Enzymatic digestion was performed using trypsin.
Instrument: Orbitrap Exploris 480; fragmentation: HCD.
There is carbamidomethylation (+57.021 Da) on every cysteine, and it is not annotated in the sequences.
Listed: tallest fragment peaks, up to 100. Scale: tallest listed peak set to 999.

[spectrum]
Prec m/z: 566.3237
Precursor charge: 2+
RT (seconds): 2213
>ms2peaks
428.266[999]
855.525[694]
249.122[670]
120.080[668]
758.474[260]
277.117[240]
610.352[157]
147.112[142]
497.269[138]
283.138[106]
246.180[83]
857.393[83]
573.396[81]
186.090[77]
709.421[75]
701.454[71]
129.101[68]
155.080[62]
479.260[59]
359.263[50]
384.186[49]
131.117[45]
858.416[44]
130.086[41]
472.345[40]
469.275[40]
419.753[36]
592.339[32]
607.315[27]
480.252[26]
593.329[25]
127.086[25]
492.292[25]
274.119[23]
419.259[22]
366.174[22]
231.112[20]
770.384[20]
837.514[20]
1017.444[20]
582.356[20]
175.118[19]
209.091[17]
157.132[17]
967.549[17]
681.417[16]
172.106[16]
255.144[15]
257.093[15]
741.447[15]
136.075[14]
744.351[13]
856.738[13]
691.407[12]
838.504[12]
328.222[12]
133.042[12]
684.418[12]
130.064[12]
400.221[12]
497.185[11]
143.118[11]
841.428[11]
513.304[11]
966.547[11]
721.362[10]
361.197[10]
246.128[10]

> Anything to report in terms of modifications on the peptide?
The answer is no.

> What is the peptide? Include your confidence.
1. FEPGQTLIVK (firm)

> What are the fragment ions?
m/z 147.112: y1 +K
m/z 246.180: y2 +V
m/z 359.263: y3 +I
m/z 472.345: y4 +L
m/z 573.396: y5 +T
m/z 701.454: y6 +Q
m/z 758.474: y7 +G
m/z 855.525: y8 +P
m/z 428.266: y8 2+
m/z 277.117: b2 +FE
m/z 129.101: y1-H2O
m/z 130.086: y1-NH3
m/z 684.418: y6-NH3
m/z 741.447: y7-NH3
m/z 837.514: y8-H2O
m/z 838.504: y8-NH3
m/z 419.259: y8-H2O 2+
m/z 419.753: y8-NH3 2+
m/z 966.547: y9-H2O
m/z 967.549: y9-NH3
m/z 249.122: a2
m/z 127.086: int(PG-CO)
m/z 155.080: int(PG)
m/z 283.138: int(PGQ)
m/z 328.222: int(TLI)
m/z 384.186: int(PGQT)
m/z 497.269: int(PGQTL)
m/z 610.352: int(PGQTLI)
m/z 120.080: imm(F)